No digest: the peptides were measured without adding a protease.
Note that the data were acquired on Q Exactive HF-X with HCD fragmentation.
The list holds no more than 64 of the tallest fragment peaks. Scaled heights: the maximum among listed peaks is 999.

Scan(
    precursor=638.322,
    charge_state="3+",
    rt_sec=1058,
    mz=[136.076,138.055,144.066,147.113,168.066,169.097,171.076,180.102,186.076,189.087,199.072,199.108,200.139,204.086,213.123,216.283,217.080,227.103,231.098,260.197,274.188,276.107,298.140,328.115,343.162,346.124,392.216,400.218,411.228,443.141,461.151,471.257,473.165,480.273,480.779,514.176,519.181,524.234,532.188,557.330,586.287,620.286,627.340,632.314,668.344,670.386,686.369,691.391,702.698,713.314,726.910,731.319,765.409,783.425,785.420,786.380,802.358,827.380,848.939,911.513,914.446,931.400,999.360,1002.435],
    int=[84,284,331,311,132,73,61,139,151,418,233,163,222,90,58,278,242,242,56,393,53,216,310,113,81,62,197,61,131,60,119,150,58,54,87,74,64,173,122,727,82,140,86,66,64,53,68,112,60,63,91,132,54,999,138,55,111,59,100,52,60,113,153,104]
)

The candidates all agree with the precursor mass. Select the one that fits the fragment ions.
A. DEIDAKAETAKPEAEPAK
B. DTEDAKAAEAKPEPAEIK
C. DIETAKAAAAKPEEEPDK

Best fit: B
Compare the matched b and y ions: 1 for A, 20 for B and 2 for C.

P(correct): 99%
Peak assignments:
ion	m/z
y1	147.11
PA internal	169.10
a2	189.09
b2-H2O	199.07
PE-CO internal	199.11
AK internal	200.14
b2	217.08
PE internal	227.10
TE internal	231.10
y2	260.20
EPA internal	298.14
b3-H2O	328.12
AAEA internal	343.16
b3	346.12
y7²⁺	392.22
KAAE internal	400.22
b4-H2O	443.14
b4	461.15
b5-H2O	514.18
PEPAE internal	524.23
b5	532.19
y5	557.33
y12²⁺	627.34
prec-H2O³⁺	632.31
y6	686.37
y13²⁺	691.39
b7-H2O	713.31
y14²⁺	726.91
b7	731.32
y7-H2O	765.41
y7	783.43
b8	802.36
b16²⁺	827.38
y16²⁺	848.94
y8	911.51
b9	931.40
b10	1002.44